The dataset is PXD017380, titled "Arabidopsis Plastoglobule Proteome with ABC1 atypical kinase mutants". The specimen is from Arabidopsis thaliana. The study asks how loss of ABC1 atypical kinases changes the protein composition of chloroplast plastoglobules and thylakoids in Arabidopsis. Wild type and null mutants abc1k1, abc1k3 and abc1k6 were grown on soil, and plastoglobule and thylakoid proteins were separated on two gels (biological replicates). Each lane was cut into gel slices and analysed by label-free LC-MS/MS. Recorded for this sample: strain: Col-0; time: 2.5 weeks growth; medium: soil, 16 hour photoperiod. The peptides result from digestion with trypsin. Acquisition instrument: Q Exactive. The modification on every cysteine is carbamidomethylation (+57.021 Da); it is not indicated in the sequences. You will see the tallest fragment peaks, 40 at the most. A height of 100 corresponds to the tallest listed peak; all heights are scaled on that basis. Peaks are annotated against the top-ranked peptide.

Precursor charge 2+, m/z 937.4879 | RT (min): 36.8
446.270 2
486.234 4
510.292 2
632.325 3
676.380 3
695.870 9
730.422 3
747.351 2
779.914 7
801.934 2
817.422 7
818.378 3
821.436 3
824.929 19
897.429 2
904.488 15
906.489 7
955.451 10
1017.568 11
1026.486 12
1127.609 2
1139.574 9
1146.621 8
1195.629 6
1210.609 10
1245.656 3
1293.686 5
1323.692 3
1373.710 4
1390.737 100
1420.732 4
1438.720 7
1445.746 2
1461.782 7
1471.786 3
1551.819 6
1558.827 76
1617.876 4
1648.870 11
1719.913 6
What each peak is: internal-PLS(fo)LA = 510.292, y6 = 632.325, y7 = 747.351, y8 = 818.378, y16²⁺ = 824.929, y9 = 955.451, y10 = 1026.486, b12 = 1127.609, y11 = 1139.574, y12 = 1210.609, y13 = 1323.692, y14-H2O = 1420.732, y14 = 1438.720, y15 = 1551.819, y16 = 1648.870, y17 = 1719.913
Peptide call: GPAPLS(fo)LALAHADIDEAGK
Chance of being right: 0.90
Other contenders: none found
Modified residues: formylation on S6 | Molecular formula: C82H132N22O28 | Calculated monoisotopic mass: 1872.9581 Da | Error: +1.7 ppm | Matched intensity: 28% | Bond coverage: 12 of 18 | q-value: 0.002 | Precursor neutral mass: 1872.961 Da | Stretches of unproven order: G1-P2, I14-K19